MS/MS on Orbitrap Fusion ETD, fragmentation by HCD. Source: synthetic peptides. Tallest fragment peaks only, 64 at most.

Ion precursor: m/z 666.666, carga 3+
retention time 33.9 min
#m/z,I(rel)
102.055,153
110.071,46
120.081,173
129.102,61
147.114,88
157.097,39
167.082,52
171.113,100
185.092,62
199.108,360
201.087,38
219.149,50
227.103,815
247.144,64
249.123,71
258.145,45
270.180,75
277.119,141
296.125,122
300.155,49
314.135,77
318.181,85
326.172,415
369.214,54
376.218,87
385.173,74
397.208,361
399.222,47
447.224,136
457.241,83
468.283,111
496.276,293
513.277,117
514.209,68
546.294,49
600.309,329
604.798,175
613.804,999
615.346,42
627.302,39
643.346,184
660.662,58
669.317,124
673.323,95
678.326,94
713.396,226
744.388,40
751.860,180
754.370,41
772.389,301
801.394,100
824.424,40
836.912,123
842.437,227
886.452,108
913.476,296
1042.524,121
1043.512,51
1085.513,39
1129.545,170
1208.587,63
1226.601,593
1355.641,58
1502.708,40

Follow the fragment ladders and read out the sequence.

Neutral precursor mass: 1996.976 Da, from m/z 666.666 at charge 3+.

Beginning at water plus a proton (19.018), read the y ions from the C-terminus:
y1 147.114: +128.096 = K
y3 376.218: +229.104 = possibly Q + T
y4 513.277: +137.059 = H
y5 600.309: +87.032 = S
y6 713.396: +113.087 = L/I
y7 842.437: +129.041 = E
y8 913.476: +71.039 = A
y9 1042.524: +129.048 = E
y10 1129.545: +87.021 = S
y11 1226.601: +97.056 = P
y12 1355.641: +129.040 = E
y13 1502.708: +147.067 = F
Last y -> MH+ (whole peptide): 495.28 = an open gap

b ladder, starting at 1.007 for a proton, read from the N-terminus:
b2 227.103: +226.096 = possibly E + P
b3 326.172: +99.069 = V
b4 397.208: +71.036 = A
b5 496.276: +99.068 = V
b6 643.346: +147.070 = F
b7 772.389: +129.043 = E
b(n) 1085.513: +313.124 = an open gap

That gives {226.096}VAVFEPSEAELSH{229.104}K; these steps do not settle the rest. L is written for L/I.

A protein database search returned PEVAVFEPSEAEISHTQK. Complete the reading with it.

226.096: PE, 226.095 by calculation
229.104: TQ, 229.106 by calculation
Peptide mass: 1996.974 Da (calculated).

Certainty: almost certain
Ions assigned: 147.114 -> y1; 376.218 -> y3; 513.277 -> y4; 600.309 -> y5; 713.396 -> y6; 842.437 -> y7; 913.476 -> y8; 457.241 -> y8²⁺; 1042.524 -> y9; 1129.545 -> y10; 1226.601 -> y11; 613.804 -> y11²⁺; 1355.641 -> y12; 678.326 -> y12²⁺; 1502.708 -> y13; 751.860 -> y13²⁺; 801.394 -> y14²⁺; 836.912 -> y15²⁺; 886.452 -> y16²⁺; 227.103 -> b2; 326.172 -> b3; 397.208 -> b4; 496.276 -> b5; 643.346 -> b6; 772.389 -> b7; 1085.513 -> b10; 129.102 -> y1-H2O; 258.145 -> y2-NH3; 824.424 -> y7-H2O; 1208.587 -> y11-H2O; 604.798 -> y11-H2O²⁺; 669.317 -> y12-H2O²⁺; 754.370 -> b7-H2O; 199.108 -> a2; 369.214 -> a4; 468.283 -> a5; 615.346 -> a6; 744.388 -> a7; 660.662 -> p-H2O³⁺; 157.097 -> PS-CO internal; 167.082 -> PS-H2O internal; 171.113 -> VA internal; 185.092 -> PS internal; 201.087 -> EA internal; 219.149 -> VF-CO internal; 247.144 -> VF internal; 249.123 -> FE-CO internal; 270.180 -> VAV internal; 277.119 -> FE internal; 296.125 -> EPS-H2O internal; 300.155 -> EVA internal; 314.135 -> EPS internal; 318.181 -> AVF internal; 385.173 -> PSEA internal; 399.222 -> EVAV internal; 447.224 -> AVFE internal; 514.209 -> PSEAE internal; 627.302 -> PSEAEI internal; 102.055 -> imm(E); 110.071 -> imm(H); 120.081 -> imm(F); 1043.512 -> y9 M+1